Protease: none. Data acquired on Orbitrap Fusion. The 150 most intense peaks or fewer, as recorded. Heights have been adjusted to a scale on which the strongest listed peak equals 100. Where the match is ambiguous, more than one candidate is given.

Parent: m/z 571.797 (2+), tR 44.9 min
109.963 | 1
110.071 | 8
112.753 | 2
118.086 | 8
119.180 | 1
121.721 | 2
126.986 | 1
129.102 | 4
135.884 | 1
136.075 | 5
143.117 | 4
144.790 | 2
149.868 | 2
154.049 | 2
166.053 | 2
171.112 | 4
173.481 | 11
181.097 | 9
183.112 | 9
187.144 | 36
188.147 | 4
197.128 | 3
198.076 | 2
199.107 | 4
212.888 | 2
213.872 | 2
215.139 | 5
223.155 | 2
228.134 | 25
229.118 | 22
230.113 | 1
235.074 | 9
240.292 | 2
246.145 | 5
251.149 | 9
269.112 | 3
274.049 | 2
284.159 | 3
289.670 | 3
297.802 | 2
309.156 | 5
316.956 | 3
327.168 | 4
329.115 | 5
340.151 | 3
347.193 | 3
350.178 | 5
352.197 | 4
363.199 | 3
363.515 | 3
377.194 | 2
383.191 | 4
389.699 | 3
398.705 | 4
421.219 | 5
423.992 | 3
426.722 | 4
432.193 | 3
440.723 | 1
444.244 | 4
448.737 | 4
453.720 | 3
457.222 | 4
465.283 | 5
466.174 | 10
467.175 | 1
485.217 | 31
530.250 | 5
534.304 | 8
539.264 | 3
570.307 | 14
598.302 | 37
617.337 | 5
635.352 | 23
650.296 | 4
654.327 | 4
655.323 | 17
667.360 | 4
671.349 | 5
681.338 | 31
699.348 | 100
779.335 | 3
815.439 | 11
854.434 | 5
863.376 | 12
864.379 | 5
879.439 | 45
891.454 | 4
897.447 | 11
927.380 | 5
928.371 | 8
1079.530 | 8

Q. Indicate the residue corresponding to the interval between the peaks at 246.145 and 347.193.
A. Observed 101.048, residue mass 101.048, matched to threonine (T).

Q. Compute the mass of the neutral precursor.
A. First m/z − 1.00728, then × 2: 1141.579 Da.

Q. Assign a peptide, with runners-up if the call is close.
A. SM[Oxidation]IHLTPTQV
ID confidence: very high

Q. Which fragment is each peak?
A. 110.071 imm H | 118.086 y1 | 171.112 internal TP-28 | 181.097 internal TP-18 | 187.144 internal LT-28 | 188.147 internal LT-28 iso1 | 197.128 internal LT-18 | 199.107 internal TP | 215.139 internal LT | 223.155 internal IH-28 | 228.134 y2-18 | 229.118 y2-17 | 230.113 internal TQ | 235.074 b2 | 246.145 y2 | 251.149 internal IH | 284.159 b3-64 | 309.156 internal PTQ-18 | 327.168 internal PTQ | 347.193 y3 | 350.178 b6^2 | 352.197 internal HLT | 389.699 b7-18^2 | 398.705 b7^2 | 421.219 b4-64 | 444.244 y4 | 457.222 a4 | 465.283 internal IHLT | 485.217 b4 | 534.304 b5-64 | 570.307 a5 | 598.302 b5 | 635.352 b6-64 | 671.349 a6 | 681.338 b6-18 | 699.348 b6 | 879.439 b8-18 | 897.447 b8

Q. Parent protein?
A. Homeobox protein Nkx-2.4 (NKX2-4, Q9H2Z4), residues 224 to 233 (shared; other genes: 1).

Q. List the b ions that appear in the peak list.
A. b2, b4, b5, b6, b7 and b8.